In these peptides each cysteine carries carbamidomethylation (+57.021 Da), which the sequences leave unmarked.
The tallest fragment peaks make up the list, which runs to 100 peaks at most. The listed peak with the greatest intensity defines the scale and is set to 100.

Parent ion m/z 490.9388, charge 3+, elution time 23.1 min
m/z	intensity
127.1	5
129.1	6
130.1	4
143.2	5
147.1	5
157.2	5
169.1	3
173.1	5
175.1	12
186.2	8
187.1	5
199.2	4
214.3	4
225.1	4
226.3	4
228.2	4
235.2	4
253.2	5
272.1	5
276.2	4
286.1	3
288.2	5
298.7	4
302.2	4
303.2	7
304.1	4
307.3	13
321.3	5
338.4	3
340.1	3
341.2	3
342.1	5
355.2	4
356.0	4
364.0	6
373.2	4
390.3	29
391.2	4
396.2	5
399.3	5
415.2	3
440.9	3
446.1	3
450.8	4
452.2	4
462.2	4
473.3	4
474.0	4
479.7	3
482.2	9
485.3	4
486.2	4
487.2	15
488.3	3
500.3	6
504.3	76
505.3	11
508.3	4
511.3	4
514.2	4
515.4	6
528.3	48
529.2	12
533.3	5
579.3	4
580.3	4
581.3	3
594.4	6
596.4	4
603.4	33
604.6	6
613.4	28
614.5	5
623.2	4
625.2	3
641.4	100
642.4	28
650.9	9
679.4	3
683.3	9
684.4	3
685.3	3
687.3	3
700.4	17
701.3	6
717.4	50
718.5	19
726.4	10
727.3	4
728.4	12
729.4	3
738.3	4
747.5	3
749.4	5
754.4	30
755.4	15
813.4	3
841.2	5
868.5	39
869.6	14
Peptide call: LREELINVNSQR
Certainty: 99%
Modifications: none; Theoretical neutral mass: 1469.7950 Da; Intensity explained: 62%; Protein: Centrosomal protein of 112 kDa (CEP112, Q8N8E3); Species: Homo sapiens; Residues whose order the peaks leave open: L1-E3
Assignments:
- 641.4: b5
- 504.3: y4
- 717.4: y6
- 528.3: b4
- 868.5: b7
- 603.4: y5
- 754.4: b6
- 390.3: y3
- 613.4: a5
- 642.4: b5 M+1
- 718.5: y6 M+1
- 700.4: y6-17
- 755.4: b6 M+1
- 487.2: y4-17
- 869.6: b7 M+1
- 175.1: y1
- 529.2: b4 M+1
- 505.3: y4 M+1
- 303.2: y2
- 701.3: y6-17 M+1
- 399.3: b3
- 391.2: y3 M+1
- 488.3: y4-17 M+1

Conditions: Organisms in this study: Homo sapiens and Human coronavirus OC43. The digesting enzyme was trypsin. MS instrument: Orbitrap Fusion Lumos | fragmentation: HCD. Fragment tolerance: 0.5 m/z.